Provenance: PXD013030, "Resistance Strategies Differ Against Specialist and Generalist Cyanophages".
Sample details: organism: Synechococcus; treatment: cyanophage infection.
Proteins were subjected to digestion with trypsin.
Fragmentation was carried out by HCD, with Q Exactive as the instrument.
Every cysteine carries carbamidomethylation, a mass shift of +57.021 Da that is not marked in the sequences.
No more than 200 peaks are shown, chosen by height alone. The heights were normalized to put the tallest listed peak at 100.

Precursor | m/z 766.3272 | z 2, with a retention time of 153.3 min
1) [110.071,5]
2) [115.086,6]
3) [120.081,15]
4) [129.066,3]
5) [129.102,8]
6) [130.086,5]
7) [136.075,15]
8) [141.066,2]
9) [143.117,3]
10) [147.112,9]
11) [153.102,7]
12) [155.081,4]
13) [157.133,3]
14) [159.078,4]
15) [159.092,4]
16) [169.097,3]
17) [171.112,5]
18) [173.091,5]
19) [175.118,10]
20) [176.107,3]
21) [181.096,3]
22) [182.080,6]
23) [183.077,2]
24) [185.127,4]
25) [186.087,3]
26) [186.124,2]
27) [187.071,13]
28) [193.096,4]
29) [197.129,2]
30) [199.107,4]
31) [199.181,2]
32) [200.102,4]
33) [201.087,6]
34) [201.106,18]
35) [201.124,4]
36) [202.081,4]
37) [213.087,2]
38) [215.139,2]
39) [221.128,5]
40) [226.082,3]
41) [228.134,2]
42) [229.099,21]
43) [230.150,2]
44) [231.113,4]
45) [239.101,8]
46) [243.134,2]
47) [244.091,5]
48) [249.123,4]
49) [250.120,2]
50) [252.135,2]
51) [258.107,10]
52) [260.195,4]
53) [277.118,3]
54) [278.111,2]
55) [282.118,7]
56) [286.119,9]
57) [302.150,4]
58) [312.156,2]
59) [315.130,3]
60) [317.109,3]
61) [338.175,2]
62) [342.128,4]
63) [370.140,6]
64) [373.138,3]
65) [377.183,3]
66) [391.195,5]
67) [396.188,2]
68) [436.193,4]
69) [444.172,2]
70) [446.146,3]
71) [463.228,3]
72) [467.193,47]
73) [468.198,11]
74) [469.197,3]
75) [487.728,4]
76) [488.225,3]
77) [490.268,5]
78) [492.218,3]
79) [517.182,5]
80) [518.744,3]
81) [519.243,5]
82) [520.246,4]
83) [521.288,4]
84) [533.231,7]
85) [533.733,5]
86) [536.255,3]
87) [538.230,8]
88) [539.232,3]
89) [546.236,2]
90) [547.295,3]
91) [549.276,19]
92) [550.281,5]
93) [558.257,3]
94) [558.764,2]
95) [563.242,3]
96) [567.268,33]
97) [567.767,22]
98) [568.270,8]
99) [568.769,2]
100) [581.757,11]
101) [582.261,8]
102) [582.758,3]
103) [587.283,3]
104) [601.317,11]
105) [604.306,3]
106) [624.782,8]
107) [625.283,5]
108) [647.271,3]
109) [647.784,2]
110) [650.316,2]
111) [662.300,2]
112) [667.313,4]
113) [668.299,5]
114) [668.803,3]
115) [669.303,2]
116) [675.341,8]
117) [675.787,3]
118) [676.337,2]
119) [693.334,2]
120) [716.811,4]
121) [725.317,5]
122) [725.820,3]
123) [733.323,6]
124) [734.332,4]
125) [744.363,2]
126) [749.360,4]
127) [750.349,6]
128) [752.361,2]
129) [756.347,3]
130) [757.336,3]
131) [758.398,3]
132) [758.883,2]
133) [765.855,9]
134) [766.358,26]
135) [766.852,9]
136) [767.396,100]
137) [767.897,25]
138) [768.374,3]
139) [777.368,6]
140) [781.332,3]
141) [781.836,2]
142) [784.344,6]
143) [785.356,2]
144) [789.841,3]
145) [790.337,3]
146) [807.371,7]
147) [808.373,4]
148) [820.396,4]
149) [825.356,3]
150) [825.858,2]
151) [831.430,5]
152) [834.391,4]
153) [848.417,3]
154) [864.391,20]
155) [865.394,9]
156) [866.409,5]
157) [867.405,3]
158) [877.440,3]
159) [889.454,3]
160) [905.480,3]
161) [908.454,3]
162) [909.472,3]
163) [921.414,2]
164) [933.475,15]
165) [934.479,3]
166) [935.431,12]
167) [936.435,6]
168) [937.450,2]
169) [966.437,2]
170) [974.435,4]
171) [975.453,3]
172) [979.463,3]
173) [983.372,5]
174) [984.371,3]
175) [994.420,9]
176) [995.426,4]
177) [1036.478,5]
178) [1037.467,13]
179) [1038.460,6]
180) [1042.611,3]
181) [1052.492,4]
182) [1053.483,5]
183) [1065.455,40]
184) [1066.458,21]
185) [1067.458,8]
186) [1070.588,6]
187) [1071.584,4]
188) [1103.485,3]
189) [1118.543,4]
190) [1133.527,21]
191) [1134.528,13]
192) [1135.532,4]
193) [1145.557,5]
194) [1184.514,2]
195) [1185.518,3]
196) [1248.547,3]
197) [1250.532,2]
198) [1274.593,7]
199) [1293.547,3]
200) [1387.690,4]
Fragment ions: 182.080: y1+ | 239.101: y2+ | 370.140: y3+ | 467.193: y4+ | 538.230: y5+ | 983.372: y9+ | 1250.532: y12+ | 282.118: b3+ | 436.193: b5+ | 549.276: b6+ | 777.368: b8+ | 834.391: b9+ | 994.420: b10+ | 1065.455: b11+ | 533.231: b11++ | 581.757: b12++ | 1293.547: b13+ | 647.271: b13++ | 675.787: b14++ | 1037.467: a11+ | 286.119: internal PMG | 110.071: immonium H | 136.075: immonium Y | 468.198: y4+ isotope | 469.197: y4+ 2nd isotope | 533.733: b11++ isotope | 539.232: y5+ isotope | 550.281: b6+ isotope | 582.261: b12++ isotope | 582.758: b12++ 2nd isotope | 984.371: y9+ isotope | 995.426: b10+ isotope | 1066.458: b11+ isotope | 1067.458: b11+ 2nd isotope
Assignment: SGHPGLPMGCAPMGY 99%
Modified residues: only the fixed ones
Precursor error: -1.3 ppm
Bonds covered: 10 of 14
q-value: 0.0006
Residues the ladder does not order: S1-H3, P4-G5, P7-M8